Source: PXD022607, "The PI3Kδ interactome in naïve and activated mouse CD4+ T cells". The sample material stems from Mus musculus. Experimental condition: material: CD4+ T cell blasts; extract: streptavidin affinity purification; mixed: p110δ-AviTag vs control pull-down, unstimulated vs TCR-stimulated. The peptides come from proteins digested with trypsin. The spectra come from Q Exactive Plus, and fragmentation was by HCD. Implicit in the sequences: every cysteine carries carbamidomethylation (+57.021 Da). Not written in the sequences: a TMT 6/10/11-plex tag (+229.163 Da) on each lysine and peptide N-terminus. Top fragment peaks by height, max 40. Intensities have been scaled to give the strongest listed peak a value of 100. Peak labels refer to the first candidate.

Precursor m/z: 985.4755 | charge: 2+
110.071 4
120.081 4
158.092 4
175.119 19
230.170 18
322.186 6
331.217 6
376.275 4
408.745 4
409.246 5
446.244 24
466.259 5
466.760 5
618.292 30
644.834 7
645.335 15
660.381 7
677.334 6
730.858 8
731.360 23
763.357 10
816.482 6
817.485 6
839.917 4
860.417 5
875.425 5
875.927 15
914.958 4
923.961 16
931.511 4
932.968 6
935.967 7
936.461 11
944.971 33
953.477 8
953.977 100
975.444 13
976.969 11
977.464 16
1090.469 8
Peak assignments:
120.081,immonium F
158.092,y1-NH3
175.119,y1
230.170,tag ion
322.186,y2
331.217,b1
446.244,b2
618.292,b4
660.381,y6-CH4SO
816.482,y7-CH4SO
817.485,y7-CH4SO iso1
860.417,b6
931.511,y8-CH4SO
953.477,prec-CH4SO++
975.444,b7
976.969,prec-NH3++
977.464,prec-NH3++ iso1
1090.469,b8
Possible peptides:
#1 TDGDIEDDRLAAM(ox)FR, probability 99%
Modifications: oxidation on M13; Calculated monoisotopic mass: 1968.9414 Da; Explained intensity: 40%; Cleavages seen: 8 of 14; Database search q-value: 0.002; Source protein: Acetyl-CoA carboxylase 1 (Acaca, Q5SWU9); Species: Mus musculus; Order taken from the database: G3-D4, I5-E6, R9-M13